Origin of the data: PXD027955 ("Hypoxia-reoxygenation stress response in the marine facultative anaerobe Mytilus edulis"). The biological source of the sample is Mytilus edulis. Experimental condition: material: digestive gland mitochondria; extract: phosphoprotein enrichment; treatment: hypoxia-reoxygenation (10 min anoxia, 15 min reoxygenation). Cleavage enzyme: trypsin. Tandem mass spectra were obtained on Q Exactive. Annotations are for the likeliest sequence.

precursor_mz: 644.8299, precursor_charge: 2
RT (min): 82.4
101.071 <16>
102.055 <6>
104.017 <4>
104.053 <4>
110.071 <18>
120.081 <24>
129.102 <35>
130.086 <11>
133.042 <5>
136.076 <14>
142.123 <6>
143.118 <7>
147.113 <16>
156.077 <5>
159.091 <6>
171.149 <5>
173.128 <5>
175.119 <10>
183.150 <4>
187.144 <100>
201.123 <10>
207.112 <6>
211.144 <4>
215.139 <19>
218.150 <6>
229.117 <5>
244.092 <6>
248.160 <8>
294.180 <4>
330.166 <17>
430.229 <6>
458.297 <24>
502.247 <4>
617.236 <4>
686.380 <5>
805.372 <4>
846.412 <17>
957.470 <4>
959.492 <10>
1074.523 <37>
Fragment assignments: {"y(1)-H2O": 129.102, "y(1)-NH3": 130.086, "immonium C(cam)": 133.042, "y(1)": 147.113, "int PL-CO": 183.150, "a(2)": 187.144, "int ID-CO": 201.123, "int PL": 211.144, "b(2)": 215.139, "int ID": 229.117, "y(2)": 248.160, "b(3)": 330.166, "y(4)": 458.297, "y(6)": 686.380, "y(7)": 846.412, "y(8)": 959.492, "y(9)": 1074.523}
Likeliest peptide: TIDLC[+57.0215]NNPLTK
Chance of being right: 99%
Modified residues: carbamidomethylation on C5
Calculated monoisotopic mass: 1287.6493 Da
Explained intensity: 66%
Observed mass: 1287.645 Da